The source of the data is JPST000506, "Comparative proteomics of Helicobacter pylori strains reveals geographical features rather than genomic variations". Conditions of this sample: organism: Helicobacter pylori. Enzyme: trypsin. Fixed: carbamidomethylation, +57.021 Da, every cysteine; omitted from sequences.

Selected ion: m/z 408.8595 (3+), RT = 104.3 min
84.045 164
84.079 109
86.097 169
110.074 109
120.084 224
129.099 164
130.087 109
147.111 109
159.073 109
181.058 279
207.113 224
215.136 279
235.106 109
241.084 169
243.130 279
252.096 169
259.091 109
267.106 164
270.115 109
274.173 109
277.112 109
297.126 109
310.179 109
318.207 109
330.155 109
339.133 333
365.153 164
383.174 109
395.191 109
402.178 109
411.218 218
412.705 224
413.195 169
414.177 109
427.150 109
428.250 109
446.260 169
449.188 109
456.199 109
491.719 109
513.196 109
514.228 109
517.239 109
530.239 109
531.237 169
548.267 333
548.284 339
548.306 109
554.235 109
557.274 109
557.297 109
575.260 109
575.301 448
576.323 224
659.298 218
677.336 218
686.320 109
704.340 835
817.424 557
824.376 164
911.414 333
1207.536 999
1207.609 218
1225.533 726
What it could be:
- QNASFEHTYK (0.99)
PTMs: none
Chemical formula: C54H77N15O18
Precursor mass error: -0.4 ppm
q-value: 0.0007
Protein: Fe(2+) transporter FeoB (feoB, O25396)
Residues: 206-215
Taxon: Helicobacter pylori
Neutral mass: 1223.557 Da
Stretches of unproven order: Q1-N2
Peak annotations:
y4+ 548.284
b5+ 548.267
y7+ 911.414
y6++ 412.705
y3+ 411.218
b6-H2O+ 659.298
y5+ 677.336
b5-NH3+ 531.237
immonium E-H2O 84.045
y1-H2O+ 129.099
y6+ 824.376
immonium K-NH3 84.079
y1-NH3+ 130.087
y1+ 147.111
b3-NH3+ 297.126
y2+ 310.179
y5-H2O++ 330.155
b4-H2O+ 383.174
internal-HTY 402.178
internal-FEH 414.177
b8-H2O++ 449.188
y7++ 456.199
y8++ 491.719
b5-H2O+ 530.239